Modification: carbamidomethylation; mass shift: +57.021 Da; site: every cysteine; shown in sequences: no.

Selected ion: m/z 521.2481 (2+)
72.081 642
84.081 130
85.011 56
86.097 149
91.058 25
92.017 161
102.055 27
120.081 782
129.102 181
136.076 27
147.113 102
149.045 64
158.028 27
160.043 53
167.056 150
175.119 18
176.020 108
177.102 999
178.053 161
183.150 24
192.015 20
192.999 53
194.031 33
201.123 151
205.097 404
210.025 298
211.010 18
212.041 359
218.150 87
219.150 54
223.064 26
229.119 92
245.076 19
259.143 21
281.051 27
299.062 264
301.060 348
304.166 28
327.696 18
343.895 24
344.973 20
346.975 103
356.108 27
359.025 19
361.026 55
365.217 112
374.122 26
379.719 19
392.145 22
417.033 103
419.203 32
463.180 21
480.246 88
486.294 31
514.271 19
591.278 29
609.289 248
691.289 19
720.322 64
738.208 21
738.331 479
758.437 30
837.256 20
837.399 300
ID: GFVEEDFAK
Estimated probability: 99%
Next best: none found
Chemical formula: C48H68N10O16; Share of listed intensity explained: 63%; Bonds covered: 7 of 8; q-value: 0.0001; Order not shown by the fragments: G1-F2
Peak annotations: y1 +K at 147.113 | y2 +A at 218.150 | y3 +F at 365.217 | y4 +D at 480.246 | y5 +E at 609.289 | y6 +E at 738.331 | y7 +V at 837.399 | y7++ at 419.203 | b2 +GF at 205.097 | b3 +V at 304.166 | y1-H2O at 129.102 | y2-NH3 at 201.123 | y5-H2O at 591.278 | y6-H2O at 720.322 | a2 at 177.102 | internal VE at 229.119 | internal ED at 245.076 | internal EED-H2O at 356.108 | internal EED at 374.122 | internal EDF at 392.145 | internal EDFA at 463.180 | immonium V at 72.081 | immonium K-NH3 at 84.081 | immonium E at 102.055 | immonium F at 120.081

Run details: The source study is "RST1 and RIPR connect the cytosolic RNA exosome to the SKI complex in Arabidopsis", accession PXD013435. Sample from Arabidopsis thaliana. Cleaved with trypsin. Source instrument: Q Exactive.